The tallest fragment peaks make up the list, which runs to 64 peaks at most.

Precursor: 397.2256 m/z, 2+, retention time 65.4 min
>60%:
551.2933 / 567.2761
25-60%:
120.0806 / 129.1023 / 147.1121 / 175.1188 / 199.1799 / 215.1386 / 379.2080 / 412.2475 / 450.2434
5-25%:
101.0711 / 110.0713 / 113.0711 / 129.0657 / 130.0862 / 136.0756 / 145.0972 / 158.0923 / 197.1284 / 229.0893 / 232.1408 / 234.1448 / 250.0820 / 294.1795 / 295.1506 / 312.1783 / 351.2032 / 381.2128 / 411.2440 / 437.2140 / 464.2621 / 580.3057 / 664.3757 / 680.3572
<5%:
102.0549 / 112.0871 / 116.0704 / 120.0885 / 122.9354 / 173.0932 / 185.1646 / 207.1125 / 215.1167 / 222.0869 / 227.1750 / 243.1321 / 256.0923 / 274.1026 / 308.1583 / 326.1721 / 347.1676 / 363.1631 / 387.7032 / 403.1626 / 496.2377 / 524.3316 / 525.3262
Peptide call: LIADSFK
Confidence: 0.99
Lower-ranked matches: nothing close
Modified residues: none
Monoisotopic mass: 792.4382 Da
Share of listed intensity explained: 35%
Backbone bonds with an ion: 6 of 6
Protein: Phosphoheptose isomerase (gmhA, Q9KPY2)
Organism: Vibrio cholerae
Peaks accounted for: 120.0806 (imm F); 129.1023 (y_1-H2O); 130.0862 (y_1-NH3); 147.1121 (y_1); 199.1799 (a_2); 227.1750 (b_2); 256.0923 (ADS-H2O internal); 274.1026 (ADS internal); 294.1795 (y_2); 381.2128 (y_3); 496.2377 (y_4); 567.2761 (y_5); 680.3572 (y_6)

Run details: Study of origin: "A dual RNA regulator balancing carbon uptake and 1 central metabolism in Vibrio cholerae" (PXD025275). The origin of the sample is Vibrio cholerae O1 biovar El Tor str. N16961. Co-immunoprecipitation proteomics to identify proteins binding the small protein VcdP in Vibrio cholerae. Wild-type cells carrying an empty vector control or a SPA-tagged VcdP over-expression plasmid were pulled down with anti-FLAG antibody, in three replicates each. The sample: material: cell lysate immunoprecipitate; genotype: wild type with empty vector control; treatment: anti-FLAG pull-down; medium: LB; time: mid-log phase. The enzyme used for digestion was trypsin. Instrument: Q Exactive Plus; fragmentation: HCD.